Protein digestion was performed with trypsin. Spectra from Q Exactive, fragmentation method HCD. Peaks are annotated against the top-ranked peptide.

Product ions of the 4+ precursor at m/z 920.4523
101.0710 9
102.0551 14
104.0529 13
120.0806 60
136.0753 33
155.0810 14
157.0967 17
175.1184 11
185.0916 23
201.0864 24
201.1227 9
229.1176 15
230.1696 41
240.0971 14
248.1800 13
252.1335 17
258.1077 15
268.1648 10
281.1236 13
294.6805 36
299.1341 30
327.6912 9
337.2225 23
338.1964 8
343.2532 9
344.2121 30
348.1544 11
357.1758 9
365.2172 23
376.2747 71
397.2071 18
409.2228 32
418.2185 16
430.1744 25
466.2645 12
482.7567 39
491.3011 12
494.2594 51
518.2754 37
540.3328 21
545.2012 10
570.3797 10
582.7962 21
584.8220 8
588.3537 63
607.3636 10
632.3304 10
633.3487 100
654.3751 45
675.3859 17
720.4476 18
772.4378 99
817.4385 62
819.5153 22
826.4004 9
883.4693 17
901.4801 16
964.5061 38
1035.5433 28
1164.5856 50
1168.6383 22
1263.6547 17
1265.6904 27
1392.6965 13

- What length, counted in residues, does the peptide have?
  The peptide has 29 residues.

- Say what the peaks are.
  y10 2+	633.3487
y5	772.4378
y1	376.2747
y3	588.3537
b5	817.4385
imm(F)	120.0806
int. PPGIE	494.2594
b8	1164.5856
b4	654.3751
cleaved tag	230.1696
b6	964.5061
y3 2+	294.6805
imm(Y)	136.0753
int. PSN	299.1341
b1	344.2121
b7	1035.5433
y10	1265.6904
int. PSNM	430.1744
int. AE	201.0864
int. PS	185.0916
int. PPGI	365.2172
y9	1168.6383
b3	540.3328
int. PGIE	397.2071
int. PPG	252.1335
b9	1263.6547
y4	675.3859
y6-H2O	883.4693
int. PS-CO	157.0967
y6	901.4801
int. EV	229.1176
int. EQ	258.1077
imm(E)	102.0551
int. EQ-H2O	240.0971
int. PG	155.0810
imm(M)	104.0529
b10	1392.6965
int. PSN-H2O	281.1236
y2	491.3011
int. FAE	348.1544
int. PGI	268.1648
int. VEQ	357.1758
imm(Q)	101.0710
int. EV-CO	201.1227
y4 2+	338.1964
y9 2+	584.8220

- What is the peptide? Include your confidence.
  1. [TMT6plex]-NPVNYFAEVEQMAFDPSNMPPGIEPSPDK[TMT6plex] [99%]

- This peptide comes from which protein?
  Catalase (Cat, P24270), residues 321 to 349.

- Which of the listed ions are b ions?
  b1, b3, b4, b5, b6, b7, b8, b9 and b10.